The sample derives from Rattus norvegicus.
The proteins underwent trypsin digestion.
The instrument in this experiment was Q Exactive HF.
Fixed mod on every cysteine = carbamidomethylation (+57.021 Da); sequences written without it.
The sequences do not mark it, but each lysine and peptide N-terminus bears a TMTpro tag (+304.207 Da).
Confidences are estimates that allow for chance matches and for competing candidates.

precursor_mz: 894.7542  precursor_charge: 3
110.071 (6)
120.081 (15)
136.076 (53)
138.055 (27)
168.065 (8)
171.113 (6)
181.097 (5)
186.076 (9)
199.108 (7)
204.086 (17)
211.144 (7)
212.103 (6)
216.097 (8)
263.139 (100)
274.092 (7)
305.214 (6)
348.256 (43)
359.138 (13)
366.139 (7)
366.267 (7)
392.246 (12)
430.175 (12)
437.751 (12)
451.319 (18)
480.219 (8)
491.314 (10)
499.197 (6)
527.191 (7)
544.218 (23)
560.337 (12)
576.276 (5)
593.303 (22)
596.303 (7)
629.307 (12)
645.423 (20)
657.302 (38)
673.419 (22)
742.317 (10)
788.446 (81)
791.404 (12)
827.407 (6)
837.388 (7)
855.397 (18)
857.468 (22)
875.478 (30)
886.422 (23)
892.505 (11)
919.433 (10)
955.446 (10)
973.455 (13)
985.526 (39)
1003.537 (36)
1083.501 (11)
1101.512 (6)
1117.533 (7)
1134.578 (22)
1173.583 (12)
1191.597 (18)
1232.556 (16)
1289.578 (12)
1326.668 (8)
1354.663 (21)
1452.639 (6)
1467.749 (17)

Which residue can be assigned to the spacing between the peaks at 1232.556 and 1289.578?
Observed difference: 57.022. Matching residue: glycine (G). Residue mass: 57.021.

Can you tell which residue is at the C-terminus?
It is phenylalanine (F).

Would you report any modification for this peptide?
Yes, phosphorylation on S3 and oxidation on M17.

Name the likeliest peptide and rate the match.
SVS(+79.97)LDSQMGYLPTPGGM(+15.99)ANLPF
Estimated confidence: 0.99

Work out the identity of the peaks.
263.139,y2
788.446,b5-98
136.076,imm Y
1003.537,b7-98
875.478,b6-98
886.422,b5
544.218,int. PGGM(+15.99)AN
1134.578,b8-98
673.419,b4-98
1354.663,b10-98
1191.597,b9-98
1467.749,b11-98
1232.556,b8
120.081,imm F
359.138,int. PGGM(+15.99)
973.455,b6
1289.578,b9
430.175,int. PGGM(+15.99)A
560.337,b3-98
392.246,b1
1083.501,b7-18
955.446,b6-18
919.433,y9
491.314,b2
216.097,int. SQ
1117.533,y11
211.144,int. LP
199.108,int. PT
212.103,int. PGG
1101.512,b7
305.214,cleaved tag
171.113,int. PT-28
1452.639,b10
181.097,int. PT-18